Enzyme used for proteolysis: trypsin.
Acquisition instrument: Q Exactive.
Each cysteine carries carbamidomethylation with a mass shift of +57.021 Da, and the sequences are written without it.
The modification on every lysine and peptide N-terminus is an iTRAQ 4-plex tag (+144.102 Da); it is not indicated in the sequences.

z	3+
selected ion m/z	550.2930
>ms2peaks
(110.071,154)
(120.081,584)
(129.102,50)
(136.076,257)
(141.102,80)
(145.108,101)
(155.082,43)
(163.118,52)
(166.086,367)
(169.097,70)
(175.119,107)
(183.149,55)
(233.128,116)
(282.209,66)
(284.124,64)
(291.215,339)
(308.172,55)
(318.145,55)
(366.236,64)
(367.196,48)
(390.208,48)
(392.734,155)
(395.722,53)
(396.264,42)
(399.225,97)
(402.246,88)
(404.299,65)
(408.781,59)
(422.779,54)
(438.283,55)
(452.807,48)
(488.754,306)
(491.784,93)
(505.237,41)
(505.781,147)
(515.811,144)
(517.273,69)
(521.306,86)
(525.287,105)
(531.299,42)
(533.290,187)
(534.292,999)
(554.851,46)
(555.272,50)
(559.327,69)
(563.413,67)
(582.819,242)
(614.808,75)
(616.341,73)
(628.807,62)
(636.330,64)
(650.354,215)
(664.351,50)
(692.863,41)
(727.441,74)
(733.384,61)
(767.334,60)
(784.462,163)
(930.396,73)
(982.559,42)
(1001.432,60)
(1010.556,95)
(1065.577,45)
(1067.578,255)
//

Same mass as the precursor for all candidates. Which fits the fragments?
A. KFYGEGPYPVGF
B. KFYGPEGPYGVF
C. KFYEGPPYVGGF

It's B: KFYGPEGPYGVF. Matched b and y fragment ions: 7 for A, 11 for B and 4 for C.

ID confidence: 99%
Ion assignments:
120.081 → Imm-F
136.076 → Imm-Y
145.108 → tag ion
155.082 → internal GP
166.086 → y1+
284.124 → internal GPE
318.145 → internal YGP
392.734 → b4++
505.781 → b6++
525.287 → b7-H2O++
534.292 → b7++
582.819 → b8++
664.351 → b9++
692.863 → b10++
727.441 → b3+
733.384 → b11-H2O++
784.462 → b4+
982.559 → a6+
1010.556 → b6+
1067.578 → b7+